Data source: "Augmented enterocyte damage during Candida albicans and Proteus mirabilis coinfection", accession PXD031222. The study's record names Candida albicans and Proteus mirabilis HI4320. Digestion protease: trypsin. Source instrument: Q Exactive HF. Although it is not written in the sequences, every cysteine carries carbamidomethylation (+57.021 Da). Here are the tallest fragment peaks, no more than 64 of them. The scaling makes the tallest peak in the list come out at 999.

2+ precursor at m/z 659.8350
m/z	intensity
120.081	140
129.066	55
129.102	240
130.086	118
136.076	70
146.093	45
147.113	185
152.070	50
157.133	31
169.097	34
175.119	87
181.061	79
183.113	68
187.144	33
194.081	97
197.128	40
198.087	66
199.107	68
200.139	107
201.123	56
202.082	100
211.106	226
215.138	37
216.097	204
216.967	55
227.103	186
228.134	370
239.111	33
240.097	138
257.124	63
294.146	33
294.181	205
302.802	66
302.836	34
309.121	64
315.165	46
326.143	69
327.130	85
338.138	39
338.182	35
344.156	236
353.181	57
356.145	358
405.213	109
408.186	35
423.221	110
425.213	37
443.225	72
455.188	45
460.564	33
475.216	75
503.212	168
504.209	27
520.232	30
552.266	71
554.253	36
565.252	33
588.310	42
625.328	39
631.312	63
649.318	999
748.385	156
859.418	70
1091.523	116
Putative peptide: VQSQQVPEEFK (secure)
Modified residues: none | Molecular formula: C58H91N15O20 | Intensity explained: 71% | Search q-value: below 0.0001 | From protein: Protease (degQ, B4EXL6) | Protein's organism: Proteus mirabilis | Order not fixed by the main ion series: V1-Q2
Peak labels:
120.081,F immonium
129.102,y1-18
130.086,y1-17
147.113,y1
197.128,internal-VP
198.087,internal-QS-18
199.107,internal-PE-28
200.139,a2
211.106,b2-17
216.097,internal-QS
227.103,internal-PE
228.134,b2
257.124,internal-QQ
294.181,y2
315.165,b3
326.143,internal-QSQ-18
344.156,internal-QSQ
356.145,internal-PEE
405.213,y3-18
423.221,y3
425.213,b4-18
443.225,b4
503.212,internal-PEEF
552.266,y4
554.253,b5-17
631.312,y5-18
649.318,y5
748.385,y6
859.418,y7-17